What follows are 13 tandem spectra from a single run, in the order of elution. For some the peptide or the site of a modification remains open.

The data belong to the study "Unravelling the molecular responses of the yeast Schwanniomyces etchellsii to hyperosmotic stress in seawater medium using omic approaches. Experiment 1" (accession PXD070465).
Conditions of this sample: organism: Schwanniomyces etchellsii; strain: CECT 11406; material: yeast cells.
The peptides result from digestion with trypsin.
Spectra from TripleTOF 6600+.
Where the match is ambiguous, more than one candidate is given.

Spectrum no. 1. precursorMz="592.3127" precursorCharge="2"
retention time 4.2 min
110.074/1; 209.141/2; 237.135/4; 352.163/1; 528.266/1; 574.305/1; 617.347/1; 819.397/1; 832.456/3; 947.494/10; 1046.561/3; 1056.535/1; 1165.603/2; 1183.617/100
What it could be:
#1 HVDASGSINRK (fairly confident)
PTMs: none | Formula: C48H82N18O17 | Theoretical neutral mass: 1182.6105 Da | Mass error: +0.3 ppm | Order taken from the database: A4-K11
Annotation: Imm-H at 110.074, a2+ at 209.141, b2+ at 237.135, b3+ at 352.163, y8+ at 832.456, y9+ at 947.494, y10+ at 1046.561, p+ at 1183.617

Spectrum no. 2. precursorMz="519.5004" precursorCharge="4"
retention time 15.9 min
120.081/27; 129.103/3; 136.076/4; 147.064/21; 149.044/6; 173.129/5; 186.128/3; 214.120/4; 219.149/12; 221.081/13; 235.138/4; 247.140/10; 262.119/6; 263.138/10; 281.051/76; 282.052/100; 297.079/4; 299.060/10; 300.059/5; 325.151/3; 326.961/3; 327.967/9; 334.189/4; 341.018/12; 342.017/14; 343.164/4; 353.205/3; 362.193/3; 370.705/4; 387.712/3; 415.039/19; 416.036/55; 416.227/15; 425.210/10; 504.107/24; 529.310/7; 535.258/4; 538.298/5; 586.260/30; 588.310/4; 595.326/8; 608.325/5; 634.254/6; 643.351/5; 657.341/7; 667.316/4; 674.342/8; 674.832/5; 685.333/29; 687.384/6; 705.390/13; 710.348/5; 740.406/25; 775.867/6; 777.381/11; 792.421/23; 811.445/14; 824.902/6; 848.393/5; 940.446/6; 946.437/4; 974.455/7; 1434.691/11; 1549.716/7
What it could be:
#1 YGTSAGNVGDEGGVAPNIGSPR (tentative)
Annotation: Imm-Y at 136.076, y7-NH3++ at 362.193, y7++ at 370.705, y4+ at 416.227, y5+ at 529.310, b7-NH3+ at 634.254, y6+ at 643.351, y7+ at 740.406, y8+ at 811.445, y18-H2O++ at 824.902

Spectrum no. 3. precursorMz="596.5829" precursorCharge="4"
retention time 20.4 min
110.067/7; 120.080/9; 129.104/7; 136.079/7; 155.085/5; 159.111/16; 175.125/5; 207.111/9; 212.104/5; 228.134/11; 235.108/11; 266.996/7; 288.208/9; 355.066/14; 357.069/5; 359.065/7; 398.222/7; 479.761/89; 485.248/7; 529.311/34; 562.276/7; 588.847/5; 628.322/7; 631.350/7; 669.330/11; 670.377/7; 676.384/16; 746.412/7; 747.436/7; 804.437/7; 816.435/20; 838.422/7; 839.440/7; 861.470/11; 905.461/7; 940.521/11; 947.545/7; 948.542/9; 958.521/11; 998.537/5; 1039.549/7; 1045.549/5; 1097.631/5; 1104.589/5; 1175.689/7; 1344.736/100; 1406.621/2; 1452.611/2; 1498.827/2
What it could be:
#1 INIAANKNTVPGDKSALFPSGLR (fairly confident)
PTMs: none | Formula: C105H175N31O32 | Theoretical neutral mass: 2382.3019 Da | Mass error: +0.2 ppm | Order taken from the database: I1-N2, I3-T9, P11-K14, S15-L17, P19-G21, L22-R23
Annotation: Imm-F at 120.080, b2+ at 228.134, y2+ at 288.208, y5+ at 529.311, y6+ at 676.384, b9+ at 940.521, y9+ at 947.545, b21-H2O++ at 1039.549, y13+ at 1344.736

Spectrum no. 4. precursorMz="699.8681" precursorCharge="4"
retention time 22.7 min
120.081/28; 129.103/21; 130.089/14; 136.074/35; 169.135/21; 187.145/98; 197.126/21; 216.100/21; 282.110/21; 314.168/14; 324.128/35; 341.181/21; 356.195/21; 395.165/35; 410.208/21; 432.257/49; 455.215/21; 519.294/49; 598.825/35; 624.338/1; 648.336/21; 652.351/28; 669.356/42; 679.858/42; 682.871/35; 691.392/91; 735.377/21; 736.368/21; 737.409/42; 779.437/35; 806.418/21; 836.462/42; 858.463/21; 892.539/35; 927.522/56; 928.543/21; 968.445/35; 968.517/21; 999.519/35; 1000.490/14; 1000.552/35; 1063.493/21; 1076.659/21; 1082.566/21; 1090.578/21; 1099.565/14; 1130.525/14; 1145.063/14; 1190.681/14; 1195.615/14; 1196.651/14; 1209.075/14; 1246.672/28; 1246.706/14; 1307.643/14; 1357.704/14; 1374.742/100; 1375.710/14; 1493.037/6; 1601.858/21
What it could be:
#1 TLGSPVNPSDINQVQGVYPSRPELTK (fairly confident)
PTMs: none | Formula: C122H198N34O41 | Theoretical neutral mass: 2795.4454 Da | Mass error: -0.7 ppm | Order taken from the database: T1-N7, P8-I11, G16-V17, P19-K26
Annotation: y1-H2O+ at 129.103, y1-NH3+ at 130.089, Imm-Y at 136.074, a2+ at 187.145, b2-H2O+ at 197.126, b4-H2O+ at 341.181, INQ internal at 356.195, b7+ at 669.356, y13++ at 737.409, y15++ at 858.463, y8+ at 927.522, y9+ at 1090.578, b22-H2O++ at 1145.063, b12+ at 1195.615, y11+ at 1246.672, y12-NH3+ at 1357.704, y12+ at 1374.742, y14+ at 1601.858

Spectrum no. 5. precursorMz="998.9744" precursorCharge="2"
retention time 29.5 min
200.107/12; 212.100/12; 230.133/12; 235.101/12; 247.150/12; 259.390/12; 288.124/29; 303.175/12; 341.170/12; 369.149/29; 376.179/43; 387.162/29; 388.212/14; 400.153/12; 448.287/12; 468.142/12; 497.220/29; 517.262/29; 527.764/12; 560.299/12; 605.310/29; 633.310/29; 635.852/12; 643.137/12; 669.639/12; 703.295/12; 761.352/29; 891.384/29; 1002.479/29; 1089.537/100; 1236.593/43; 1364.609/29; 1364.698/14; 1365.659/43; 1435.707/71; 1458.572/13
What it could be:
#1 FVEWAQFSGNYYGTSIK (fairly confident)
PTMs: none | Formula: C95H129N21O27 | Theoretical neutral mass: 1995.9367 Da | Mass error: -1.2 ppm | Order taken from the database: F1-V2, E3-W4, G9-G13, T14-K17
Annotation: b2+ at 247.150, y4+ at 448.287, a5+ at 605.310, b5+ at 633.310, b6+ at 761.352, y9+ at 1002.479, y10+ at 1089.537, y11+ at 1236.593, y13+ at 1435.707

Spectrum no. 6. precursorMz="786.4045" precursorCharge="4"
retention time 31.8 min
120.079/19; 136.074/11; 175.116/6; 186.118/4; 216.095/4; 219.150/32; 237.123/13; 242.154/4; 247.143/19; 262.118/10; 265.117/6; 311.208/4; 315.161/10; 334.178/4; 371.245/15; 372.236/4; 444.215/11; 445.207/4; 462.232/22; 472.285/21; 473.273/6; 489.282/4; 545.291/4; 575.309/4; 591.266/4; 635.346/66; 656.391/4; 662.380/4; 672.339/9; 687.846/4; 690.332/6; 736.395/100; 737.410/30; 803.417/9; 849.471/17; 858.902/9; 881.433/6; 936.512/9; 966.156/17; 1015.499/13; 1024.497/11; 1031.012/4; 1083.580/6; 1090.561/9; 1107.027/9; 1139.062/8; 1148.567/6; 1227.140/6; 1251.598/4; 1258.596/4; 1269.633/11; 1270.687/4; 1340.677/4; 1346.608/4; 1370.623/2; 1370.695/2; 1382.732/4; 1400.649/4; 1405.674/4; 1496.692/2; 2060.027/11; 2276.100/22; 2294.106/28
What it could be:
#1 VFNTVEIKPEM[Oxidation]VGHYLGEFSITYTPVR (confident)
PTMs: oxidation on M11 | Formula: C145H220N34O42S | Theoretical neutral mass: 3141.5845 Da | Mass error: +1.4 ppm | Order taken from the database: V1-F2, N3-T4, V5-E6, K8-Y15, G17-E18, P25-V26
Annotation: Imm-F at 120.079, Imm-Y at 136.074, y1+ at 175.116, NT internal at 216.095, a2+ at 219.150, TY-CO internal at 237.123, b2+ at 247.143, FN internal at 262.118, TY internal at 265.117, y3+ at 371.245, b4-H2O+ at 444.215, b4-NH3+ at 445.207, b4+ at 462.232, y4+ at 472.285, y5+ at 635.346, b6-H2O+ at 672.339, b6+ at 690.332, y6+ at 736.395, b7+ at 803.417, y7+ at 849.471, y8+ at 936.512, y25+++ at 966.156, y9+ at 1083.580, b20-NH3++ at 1139.062, y21++ at 1227.140, y11+ at 1269.633, y12+ at 1382.732, b18+ at 2060.027, b20-H2O+ at 2276.100, b20+ at 2294.106

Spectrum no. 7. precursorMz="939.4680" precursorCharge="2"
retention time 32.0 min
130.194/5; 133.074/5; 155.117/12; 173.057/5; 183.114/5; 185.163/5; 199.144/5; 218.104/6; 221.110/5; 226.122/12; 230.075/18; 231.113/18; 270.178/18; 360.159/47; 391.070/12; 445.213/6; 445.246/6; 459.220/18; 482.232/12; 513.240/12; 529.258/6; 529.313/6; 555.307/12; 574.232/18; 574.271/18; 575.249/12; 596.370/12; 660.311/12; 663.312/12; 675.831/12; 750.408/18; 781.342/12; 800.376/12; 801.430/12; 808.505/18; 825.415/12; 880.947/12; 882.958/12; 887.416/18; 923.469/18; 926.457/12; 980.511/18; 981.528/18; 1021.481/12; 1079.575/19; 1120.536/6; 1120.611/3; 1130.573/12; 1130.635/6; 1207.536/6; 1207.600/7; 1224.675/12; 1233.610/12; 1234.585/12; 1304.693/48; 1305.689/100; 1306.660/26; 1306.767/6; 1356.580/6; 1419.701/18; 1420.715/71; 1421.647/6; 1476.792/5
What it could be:
#1 VMEVDPGAVETEFSLVR (fairly confident)
PTMs: none | Formula: C82H132N20O28S | Theoretical neutral mass: 1876.9241 Da | Mass error: -1.4 ppm | Order taken from the database: V1-M2, P6-A8, E10-T11, E12-R17
Annotation: b2+ at 231.113, b3+ at 360.159, b4+ at 459.220, y6+ at 750.408, b8-H2O+ at 781.342, y16-H2O++ at 880.947, y8+ at 980.511, y9+ at 1079.575, y12+ at 1304.693, y13+ at 1419.701

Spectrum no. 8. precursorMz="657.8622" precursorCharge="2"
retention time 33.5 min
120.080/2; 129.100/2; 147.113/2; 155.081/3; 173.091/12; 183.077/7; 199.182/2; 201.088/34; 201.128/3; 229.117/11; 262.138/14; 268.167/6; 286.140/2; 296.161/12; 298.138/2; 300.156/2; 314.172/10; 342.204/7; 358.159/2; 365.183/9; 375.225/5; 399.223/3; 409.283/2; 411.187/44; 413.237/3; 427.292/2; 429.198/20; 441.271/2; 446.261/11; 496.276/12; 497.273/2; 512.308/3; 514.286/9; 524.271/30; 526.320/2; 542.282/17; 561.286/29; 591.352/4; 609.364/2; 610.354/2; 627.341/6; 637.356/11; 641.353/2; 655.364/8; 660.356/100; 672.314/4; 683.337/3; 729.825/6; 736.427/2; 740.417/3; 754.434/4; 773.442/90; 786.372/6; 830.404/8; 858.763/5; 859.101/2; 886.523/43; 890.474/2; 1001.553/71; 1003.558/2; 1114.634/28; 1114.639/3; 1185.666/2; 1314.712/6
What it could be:
#1 EALDLIVDAIDK (confident)
PTMs: none | Formula: C58H99N13O21 | Theoretical neutral mass: 1313.7078 Da | Mass error: +1.5 ppm | Order taken from the database: none
Annotation: y1+ at 147.113, a2+ at 173.091, b2-H2O+ at 183.077, b2+ at 201.088, LD internal at 229.117, y2+ at 262.138, VDA internal at 286.140, b3-H2O+ at 296.161, ALD internal at 300.156, b3+ at 314.172, LDL internal at 342.204, y3+ at 375.225, IVDA internal at 399.223, b4-H2O+ at 411.187, ALDL internal at 413.237, b4+ at 429.198, DLIV internal at 441.271, y4+ at 446.261, a5+ at 514.286, b5-H2O+ at 524.271, b5+ at 542.282, y5+ at 561.286, b6-H2O+ at 637.356, b6+ at 655.364, y6+ at 660.356, b7-H2O+ at 736.427, b7+ at 754.434, y7+ at 773.442, y8+ at 886.523, y9+ at 1001.553, y10+ at 1114.634, y11+ at 1185.666, p+ at 1314.712

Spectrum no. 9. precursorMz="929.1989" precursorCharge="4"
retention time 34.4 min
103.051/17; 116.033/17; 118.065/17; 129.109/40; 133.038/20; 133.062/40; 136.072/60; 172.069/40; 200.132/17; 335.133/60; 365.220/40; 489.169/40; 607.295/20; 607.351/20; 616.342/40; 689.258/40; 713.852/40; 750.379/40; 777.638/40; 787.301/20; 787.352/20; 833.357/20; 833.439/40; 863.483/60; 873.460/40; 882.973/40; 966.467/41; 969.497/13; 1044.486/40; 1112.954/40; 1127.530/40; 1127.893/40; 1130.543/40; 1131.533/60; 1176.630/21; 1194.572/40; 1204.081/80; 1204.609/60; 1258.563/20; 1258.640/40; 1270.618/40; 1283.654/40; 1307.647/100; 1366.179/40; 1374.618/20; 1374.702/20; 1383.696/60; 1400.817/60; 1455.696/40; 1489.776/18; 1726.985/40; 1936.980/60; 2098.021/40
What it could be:
#1 NGYTDSSKLPLMFYC[Carbamidomethyl]GDGVSDLSAAKETDLLFAK (tentative)
Annotation: b2+ at 172.069, b3+ at 335.133, y3+ at 365.220, y17++ at 882.973, b9+ at 966.467, y21++ at 1130.543, y22++ at 1204.081, b12+ at 1307.647, y25-NH3++ at 1366.179, y19+ at 1936.980

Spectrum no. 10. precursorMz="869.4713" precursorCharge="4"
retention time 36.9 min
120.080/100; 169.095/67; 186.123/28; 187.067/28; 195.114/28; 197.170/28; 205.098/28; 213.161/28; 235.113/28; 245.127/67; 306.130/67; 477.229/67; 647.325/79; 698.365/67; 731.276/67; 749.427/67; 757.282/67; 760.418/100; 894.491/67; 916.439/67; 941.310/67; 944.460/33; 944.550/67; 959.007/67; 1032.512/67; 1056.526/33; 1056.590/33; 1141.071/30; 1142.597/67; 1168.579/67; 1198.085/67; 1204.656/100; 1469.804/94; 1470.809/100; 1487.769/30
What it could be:
#1 IVDGLNKSDLPENVEVVIAPPAPYLALAVSENK (fairly confident)
PTMs: none | Formula: C157H256N38O50 | Theoretical neutral mass: 3473.8658 Da | Mass error: -2.8 ppm | Order taken from the database: I1-V2, D3-N13, V14-A19, P20-A22, P23-Y24, L25-A26, A28-V29, S30-K33
Annotation: b2+ at 213.161, y4+ at 477.229, y6+ at 647.325, b13++ at 698.365, y7+ at 760.418, y9+ at 944.550, b18-H2O++ at 959.007, y11+ at 1204.656, y14+ at 1469.804, y14+ M+1 at 1470.809

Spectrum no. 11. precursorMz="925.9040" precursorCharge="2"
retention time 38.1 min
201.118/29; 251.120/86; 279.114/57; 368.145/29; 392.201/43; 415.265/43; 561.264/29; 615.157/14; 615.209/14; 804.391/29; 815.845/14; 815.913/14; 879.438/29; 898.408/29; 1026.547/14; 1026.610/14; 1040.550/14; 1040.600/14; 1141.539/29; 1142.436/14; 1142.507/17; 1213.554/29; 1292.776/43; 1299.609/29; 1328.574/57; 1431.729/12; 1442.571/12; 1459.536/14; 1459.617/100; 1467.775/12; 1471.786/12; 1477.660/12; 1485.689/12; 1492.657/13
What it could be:
#1 MFIMDEADEMLSSGFK (fairly confident)
PTMs: none | Formula: C80H123N17O27S3 | Theoretical neutral mass: 1849.7936 Da | Mass error: -0.1 ppm | Order taken from the database: M1-F2, E6-K16
Annotation: a2+ at 251.120, b2+ at 279.114, b3+ at 392.201, y11+ at 1213.554, y12+ at 1328.574, y13-NH3+ at 1442.571, y13+ at 1459.617

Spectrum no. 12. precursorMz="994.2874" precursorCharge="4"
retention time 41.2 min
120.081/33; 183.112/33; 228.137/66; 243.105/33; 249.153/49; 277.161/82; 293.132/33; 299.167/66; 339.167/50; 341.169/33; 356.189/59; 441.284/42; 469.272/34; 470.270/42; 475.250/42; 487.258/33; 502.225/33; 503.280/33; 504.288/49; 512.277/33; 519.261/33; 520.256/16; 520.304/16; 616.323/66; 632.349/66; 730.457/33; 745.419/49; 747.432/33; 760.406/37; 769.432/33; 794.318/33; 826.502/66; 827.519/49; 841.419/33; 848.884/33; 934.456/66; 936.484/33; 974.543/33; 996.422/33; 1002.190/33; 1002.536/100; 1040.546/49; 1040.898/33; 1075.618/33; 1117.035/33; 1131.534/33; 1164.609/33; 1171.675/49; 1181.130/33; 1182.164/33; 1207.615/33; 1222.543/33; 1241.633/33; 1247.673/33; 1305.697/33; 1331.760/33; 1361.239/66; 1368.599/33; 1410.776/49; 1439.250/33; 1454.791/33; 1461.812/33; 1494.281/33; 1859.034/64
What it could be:
#1 INAGLYILNPSVIDMIEMKPTSIEKETFPILVEQK (fairly confident)
PTMs: none | Formula: C181H297N41O54S2 | Theoretical neutral mass: 3973.1196 Da | Mass error: +0.2 ppm | Order taken from the database: I1-N2, L8-K19, P20-E24, K25-F28, P29-L31, V32-K35
Annotation: Imm-F at 120.081, b2+ at 228.137, b3+ at 299.167, b4-NH3+ at 339.167, b4+ at 356.189, b5+ at 469.272, y4+ at 503.280, b6+ at 632.349, b7+ at 745.419, y7+ at 826.502, y11+ at 1331.760, y16+ at 1859.034

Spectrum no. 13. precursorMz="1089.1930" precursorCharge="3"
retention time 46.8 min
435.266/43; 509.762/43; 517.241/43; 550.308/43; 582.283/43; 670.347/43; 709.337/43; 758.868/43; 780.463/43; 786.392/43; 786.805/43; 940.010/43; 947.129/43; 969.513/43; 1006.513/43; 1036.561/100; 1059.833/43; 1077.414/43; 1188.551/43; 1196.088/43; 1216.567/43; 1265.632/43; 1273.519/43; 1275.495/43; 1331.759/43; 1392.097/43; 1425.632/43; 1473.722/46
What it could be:
#1 LQAC[Carbamidomethyl]QNMIEAGIDALIVC[Carbamidomethyl]GGDGSLTGADLFR (tentative)
Annotation: y4+ at 550.308, y10+ at 1036.561, b11+ at 1216.567, y13+ at 1265.632